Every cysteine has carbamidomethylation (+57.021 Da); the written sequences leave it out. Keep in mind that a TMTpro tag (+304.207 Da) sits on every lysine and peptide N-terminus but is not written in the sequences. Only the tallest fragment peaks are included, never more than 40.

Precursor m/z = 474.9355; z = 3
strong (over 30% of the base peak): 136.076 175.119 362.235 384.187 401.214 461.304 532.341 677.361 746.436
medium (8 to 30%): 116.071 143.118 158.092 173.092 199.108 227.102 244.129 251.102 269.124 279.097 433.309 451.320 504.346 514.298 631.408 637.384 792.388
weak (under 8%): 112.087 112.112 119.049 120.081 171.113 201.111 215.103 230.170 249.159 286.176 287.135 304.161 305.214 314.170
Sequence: GVAVDYLPER, probability 99%
Elemental formula: C58[13C]7H104N14[15N]2O19
Theoretical neutral mass: 1421.7839 Da
Precursor mass error: +0.5 ppm
Cleavages seen: 9 of 9
Taxon: Homo sapiens
Order taken from the database: none
Peak assignments:
112.087: Imm-R-NH3
136.076: Imm-Y
143.118: internal-VA-CO
158.092: y1-NH3
171.113: internal-VA
175.119: y1
199.108: internal-PE-CO
201.111: y3²⁺
215.103: internal-VD
227.102: internal-PE
251.102: internal-DY-CO
279.097: internal-DY
287.135: y2-NH3
304.161: y2
305.214: cleaved tag
362.235: b1
384.187: y3-NH3
401.214: y3
433.309: a2
461.304: b2
504.346: a3
514.298: y4
532.341: b3
631.408: b4
677.361: y5
746.436: b5
792.388: y6

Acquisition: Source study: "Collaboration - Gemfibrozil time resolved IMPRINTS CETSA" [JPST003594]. Species of origin: Homo sapiens. Sample conditions: strain: PC3; fraction: 5. The protease used was trypsin. Spectra were acquired by HCD fragmentation; the instrument was Q Exactive.